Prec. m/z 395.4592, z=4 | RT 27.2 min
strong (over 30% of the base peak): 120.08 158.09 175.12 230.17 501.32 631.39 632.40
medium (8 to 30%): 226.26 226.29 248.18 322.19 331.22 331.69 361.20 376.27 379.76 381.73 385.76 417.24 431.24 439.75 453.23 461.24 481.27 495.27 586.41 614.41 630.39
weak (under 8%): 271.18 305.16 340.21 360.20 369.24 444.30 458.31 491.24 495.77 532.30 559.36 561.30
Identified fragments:
immonium F	120.08
y1-NH3	158.09
y1	175.12
intact tag	230.17
y2-NH3	305.16
y2	322.19
b3²⁺	331.69
b5²⁺	431.24
y3	453.23
b6²⁺	495.27
Candidate peptides: {"[+229.1629]-RFEQAQHMFR": 0.99}
Mods: a TMT 6/10/11-plex tag on the N-terminus
Chemical formula: C67[13C]4H108N21[15N]O17S
Theoretical neutral mass: 1577.8088 Da
Mass error: -0.7 ppm
Share of listed intensity explained: 40%
Backbone bonds with an ion: 6 of 9
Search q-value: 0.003
Protein: Partitioning defective 3 homolog (PARD3, Q8TEW0)
Neutral mass: 1577.808 Da

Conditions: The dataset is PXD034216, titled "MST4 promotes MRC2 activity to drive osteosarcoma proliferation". The sample was sourced from Homo sapiens. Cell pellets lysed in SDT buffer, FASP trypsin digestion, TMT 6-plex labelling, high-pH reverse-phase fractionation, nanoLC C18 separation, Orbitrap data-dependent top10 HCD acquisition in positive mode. Experimental condition: strain: SaOS-2; material: osteosarcoma cells; tmt mix: MST4 overexpression and empty vector control, three replicates each. Digestion of the proteins employed trypsin. Spectra were acquired by HCD fragmentation; the instrument was Orbitrap Fusion.